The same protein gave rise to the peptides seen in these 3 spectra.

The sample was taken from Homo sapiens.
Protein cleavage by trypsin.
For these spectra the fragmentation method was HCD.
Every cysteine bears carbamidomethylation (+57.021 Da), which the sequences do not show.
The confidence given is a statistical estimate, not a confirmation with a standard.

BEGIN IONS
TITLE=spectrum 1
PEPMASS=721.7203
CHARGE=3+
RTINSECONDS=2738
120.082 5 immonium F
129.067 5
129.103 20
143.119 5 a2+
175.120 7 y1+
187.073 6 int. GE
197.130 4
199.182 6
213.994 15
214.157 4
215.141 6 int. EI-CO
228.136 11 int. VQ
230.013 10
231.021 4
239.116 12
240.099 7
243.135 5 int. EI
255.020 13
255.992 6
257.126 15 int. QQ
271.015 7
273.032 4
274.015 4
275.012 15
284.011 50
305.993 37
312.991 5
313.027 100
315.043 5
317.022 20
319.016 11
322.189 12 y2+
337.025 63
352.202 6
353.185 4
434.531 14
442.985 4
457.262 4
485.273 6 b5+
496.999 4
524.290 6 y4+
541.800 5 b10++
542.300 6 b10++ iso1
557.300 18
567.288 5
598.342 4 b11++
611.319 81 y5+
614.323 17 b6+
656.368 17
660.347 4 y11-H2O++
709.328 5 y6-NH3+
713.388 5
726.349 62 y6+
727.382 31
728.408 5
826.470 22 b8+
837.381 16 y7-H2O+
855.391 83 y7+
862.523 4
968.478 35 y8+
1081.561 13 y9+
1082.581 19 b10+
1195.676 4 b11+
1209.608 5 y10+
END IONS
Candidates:
1) GIKGEEIVQQLIEN[+0.9840]STTFR (98%)

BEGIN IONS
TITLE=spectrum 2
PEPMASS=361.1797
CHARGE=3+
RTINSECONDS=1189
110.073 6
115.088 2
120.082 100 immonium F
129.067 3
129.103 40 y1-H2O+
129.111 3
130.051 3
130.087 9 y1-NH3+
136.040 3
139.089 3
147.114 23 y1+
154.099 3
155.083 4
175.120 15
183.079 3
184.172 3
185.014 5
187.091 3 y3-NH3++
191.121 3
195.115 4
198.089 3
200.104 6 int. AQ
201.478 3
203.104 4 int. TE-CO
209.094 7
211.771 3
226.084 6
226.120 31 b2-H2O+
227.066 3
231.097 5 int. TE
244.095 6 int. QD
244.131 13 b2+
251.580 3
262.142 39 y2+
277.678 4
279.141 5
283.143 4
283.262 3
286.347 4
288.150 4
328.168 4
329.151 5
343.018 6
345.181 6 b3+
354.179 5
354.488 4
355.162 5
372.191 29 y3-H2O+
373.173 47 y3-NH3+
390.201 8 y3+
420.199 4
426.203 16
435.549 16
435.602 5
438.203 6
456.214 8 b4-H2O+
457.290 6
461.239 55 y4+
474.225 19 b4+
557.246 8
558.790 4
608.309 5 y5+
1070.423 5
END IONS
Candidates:
1) DKTEFAQDK (99%)

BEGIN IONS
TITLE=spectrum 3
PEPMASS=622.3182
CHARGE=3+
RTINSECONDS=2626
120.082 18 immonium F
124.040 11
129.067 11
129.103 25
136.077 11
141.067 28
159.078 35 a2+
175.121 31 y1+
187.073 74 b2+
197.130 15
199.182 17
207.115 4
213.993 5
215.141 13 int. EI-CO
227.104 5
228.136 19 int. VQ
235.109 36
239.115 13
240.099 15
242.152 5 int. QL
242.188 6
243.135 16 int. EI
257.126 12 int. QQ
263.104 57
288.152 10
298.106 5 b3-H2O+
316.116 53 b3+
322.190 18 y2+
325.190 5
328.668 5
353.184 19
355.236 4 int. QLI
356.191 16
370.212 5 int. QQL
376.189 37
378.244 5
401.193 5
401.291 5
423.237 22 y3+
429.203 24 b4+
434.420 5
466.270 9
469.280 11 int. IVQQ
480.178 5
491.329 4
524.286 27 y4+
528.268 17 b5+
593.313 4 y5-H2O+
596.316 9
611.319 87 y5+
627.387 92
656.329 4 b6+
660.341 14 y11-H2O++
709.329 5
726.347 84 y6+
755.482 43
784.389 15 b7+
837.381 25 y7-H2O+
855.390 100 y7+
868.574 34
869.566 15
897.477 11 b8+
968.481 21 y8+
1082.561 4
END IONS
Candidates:
1) GEEIVQQLIEN[+0.9840]STTFR (99%)

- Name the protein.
  tRNA (adenine(58)-N(1))-methyltransferase non-catalytic subunit TRM6 (TRMT6, Q9UJA5).

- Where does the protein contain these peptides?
  GIKGEEIVQQLIENSTTFR (118-136), GEEIVQQLIENSTTFR (121-136), DKTEFAQDK (137-145).

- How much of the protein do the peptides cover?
  covered=28; length=497 residues; coverage=6%